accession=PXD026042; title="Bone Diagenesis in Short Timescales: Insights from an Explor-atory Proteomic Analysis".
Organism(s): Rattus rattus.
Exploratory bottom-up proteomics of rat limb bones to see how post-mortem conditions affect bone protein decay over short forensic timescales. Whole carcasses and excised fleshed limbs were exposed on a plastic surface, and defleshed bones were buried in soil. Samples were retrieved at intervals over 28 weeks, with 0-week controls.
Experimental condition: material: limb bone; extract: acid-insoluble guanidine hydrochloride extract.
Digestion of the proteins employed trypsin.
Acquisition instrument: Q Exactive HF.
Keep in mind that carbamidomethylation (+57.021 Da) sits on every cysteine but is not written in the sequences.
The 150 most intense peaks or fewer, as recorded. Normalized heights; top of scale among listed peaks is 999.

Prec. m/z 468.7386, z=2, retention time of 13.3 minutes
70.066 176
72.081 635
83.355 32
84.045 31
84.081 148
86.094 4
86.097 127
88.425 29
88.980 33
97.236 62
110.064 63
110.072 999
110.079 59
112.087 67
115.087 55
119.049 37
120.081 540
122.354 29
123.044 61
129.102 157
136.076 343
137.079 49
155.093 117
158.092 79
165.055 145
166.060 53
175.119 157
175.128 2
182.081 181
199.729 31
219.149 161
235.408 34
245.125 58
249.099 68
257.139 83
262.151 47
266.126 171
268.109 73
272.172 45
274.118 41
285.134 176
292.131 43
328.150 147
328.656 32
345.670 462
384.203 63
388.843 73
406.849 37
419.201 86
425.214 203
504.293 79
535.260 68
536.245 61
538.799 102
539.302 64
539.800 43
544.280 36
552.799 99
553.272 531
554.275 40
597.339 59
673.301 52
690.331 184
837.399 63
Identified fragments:
175.119: y1 +R
262.151: y2 +S
425.214: y3 +Y
553.272: y4 +Q
690.331: y5 +H
345.670: y5^2+
837.399: y6 +F
419.201: y6^2+
384.203: b3 +VFH
158.092: y1-17
245.125: y2-17
535.260: y4-18
536.245: y4-17
673.301: y5-17
219.149: a2
257.139: internal FH-28
266.126: internal HQ
285.134: internal FH
292.131: internal QY
72.081: imm V
84.045: imm Q-17
110.072: imm H
112.087: imm R-17
120.081: imm F
136.076: imm Y
137.079: imm Y isotope
554.275: y4 isotope
Proposed sequence: VFHQYSR
Confidence in the match: 99%
Next best: n/a
Modified residues: none | Bonds covered: 6 of 6 | Protein: Protein S100-A9 (S100a9, P50116) | Protein positions: 19-25 | Measured neutral mass: 935.463 Da | Termini: one end was not made by the enzyme